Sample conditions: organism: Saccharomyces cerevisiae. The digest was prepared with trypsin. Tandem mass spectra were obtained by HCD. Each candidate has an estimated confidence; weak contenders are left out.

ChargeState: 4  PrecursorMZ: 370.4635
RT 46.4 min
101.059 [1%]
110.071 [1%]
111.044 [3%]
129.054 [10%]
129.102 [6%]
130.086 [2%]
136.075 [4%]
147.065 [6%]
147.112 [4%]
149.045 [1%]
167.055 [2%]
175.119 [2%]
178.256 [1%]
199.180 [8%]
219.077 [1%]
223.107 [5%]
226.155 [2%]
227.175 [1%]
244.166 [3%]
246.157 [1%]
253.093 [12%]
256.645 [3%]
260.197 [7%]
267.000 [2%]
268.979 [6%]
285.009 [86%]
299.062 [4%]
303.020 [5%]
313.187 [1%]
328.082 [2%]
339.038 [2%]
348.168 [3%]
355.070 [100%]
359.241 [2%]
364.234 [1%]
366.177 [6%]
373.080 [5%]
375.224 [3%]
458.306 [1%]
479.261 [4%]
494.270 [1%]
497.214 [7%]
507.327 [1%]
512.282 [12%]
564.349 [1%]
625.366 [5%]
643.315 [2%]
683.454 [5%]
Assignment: SYTNTTKPKVIAR, 90%
PTMs: none
Theoretical neutral mass: 1477.8253 Da
Precursor error: -0.3 ppm
What each peak is: immonium Y 136.075 | y1 175.119 | a2 223.107 | y2 246.157 | y3 359.241 | y4 458.306 | y9^2 507.327 | y10^2 564.349 | y6 683.454